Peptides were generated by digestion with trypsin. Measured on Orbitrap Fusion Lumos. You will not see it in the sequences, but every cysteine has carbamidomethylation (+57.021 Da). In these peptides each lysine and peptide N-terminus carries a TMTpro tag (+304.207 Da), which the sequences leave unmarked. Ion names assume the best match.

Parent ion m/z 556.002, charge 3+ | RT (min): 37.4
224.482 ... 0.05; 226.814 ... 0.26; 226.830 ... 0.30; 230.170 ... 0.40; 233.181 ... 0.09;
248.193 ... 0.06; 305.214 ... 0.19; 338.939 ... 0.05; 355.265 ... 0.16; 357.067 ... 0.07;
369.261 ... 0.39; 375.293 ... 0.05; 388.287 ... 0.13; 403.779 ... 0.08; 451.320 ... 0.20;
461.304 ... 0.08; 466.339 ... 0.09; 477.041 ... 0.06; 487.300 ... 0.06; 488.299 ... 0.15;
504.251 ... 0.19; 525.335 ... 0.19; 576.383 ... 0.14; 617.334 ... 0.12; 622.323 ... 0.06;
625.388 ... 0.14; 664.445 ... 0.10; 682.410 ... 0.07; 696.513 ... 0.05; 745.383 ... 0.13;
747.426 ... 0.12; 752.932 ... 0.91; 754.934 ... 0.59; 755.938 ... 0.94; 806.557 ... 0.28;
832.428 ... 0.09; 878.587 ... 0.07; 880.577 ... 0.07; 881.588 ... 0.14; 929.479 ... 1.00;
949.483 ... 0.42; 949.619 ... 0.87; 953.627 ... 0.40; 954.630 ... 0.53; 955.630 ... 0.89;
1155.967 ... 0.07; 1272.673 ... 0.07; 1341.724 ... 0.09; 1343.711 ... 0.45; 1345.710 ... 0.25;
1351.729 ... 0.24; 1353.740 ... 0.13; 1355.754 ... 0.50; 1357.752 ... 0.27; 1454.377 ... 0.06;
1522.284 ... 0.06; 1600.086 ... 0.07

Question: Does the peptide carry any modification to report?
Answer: Nope.

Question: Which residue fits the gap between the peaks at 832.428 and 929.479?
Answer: Gap of 97.051 observed, consistent with residue mass 97.053 for proline (P).

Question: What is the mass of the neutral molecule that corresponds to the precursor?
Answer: (m/z − 1.00728) × 3 = 1664.984 Da.

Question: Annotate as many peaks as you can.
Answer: 504.251: y5; 617.334: y6; 832.428: y8; 929.479: y9; 369.261: b1++; 461.304: b3++; 525.335: b4++; 625.388: b6++; 682.410: b8++; 305.214: whole tag

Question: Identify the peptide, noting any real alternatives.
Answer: KPSQLSGGQR 0.99

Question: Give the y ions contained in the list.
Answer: y5, y6, y8 and y9.